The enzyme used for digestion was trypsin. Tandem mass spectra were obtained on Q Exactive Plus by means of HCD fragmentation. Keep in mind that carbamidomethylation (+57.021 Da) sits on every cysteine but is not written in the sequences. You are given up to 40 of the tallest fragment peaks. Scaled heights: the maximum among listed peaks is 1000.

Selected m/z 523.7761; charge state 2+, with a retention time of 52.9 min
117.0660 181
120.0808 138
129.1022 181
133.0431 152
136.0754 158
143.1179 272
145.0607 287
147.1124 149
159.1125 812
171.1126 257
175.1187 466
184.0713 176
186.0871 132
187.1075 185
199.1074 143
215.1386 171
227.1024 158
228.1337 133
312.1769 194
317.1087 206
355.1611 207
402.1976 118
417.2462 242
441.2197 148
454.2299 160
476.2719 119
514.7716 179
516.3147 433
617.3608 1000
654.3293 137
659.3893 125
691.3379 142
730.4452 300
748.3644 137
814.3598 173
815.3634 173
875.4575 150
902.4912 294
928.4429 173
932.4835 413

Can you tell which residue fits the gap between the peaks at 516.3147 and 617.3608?
The residue matching the gap of 101.0461 is threonine (T), residue mass 101.0477.

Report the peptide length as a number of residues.
It contains 10 residues.

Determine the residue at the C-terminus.
R (arginine).

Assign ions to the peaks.
175.1187 [y1+ +R] | 417.2462 [y3+ +LE] | 516.3147 [y4+ +V] | 617.3608 [y5+ +T] | 730.4452 [y6+ +L] | 902.4912 [y8+ +GD] | 145.0607 [b2+ +GS] | 317.1087 [b4+ +GD] | 184.0713 [b3-H2O+] | 117.0660 [a2+] | 514.7716 [prec-H2O++] | 215.1386 [internal LT]

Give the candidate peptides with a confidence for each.
GSGDLTVLER
Est. probability: 0.99

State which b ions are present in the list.
b2 and b4.

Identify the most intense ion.
The peak at m/z 617.3608 is assigned to y5+, which represents the last 5 residues (TVLER), charge 1+.

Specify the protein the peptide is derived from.
TLDc domain-containing protein (AXG93_1130s1380, A0A176VIX8), residues 23 to 32 (shared; other genes: 1).

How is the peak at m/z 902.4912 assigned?
At m/z 902.4912: y8+, corresponding to the last 8 residues (GDLTVLER), charge 1+.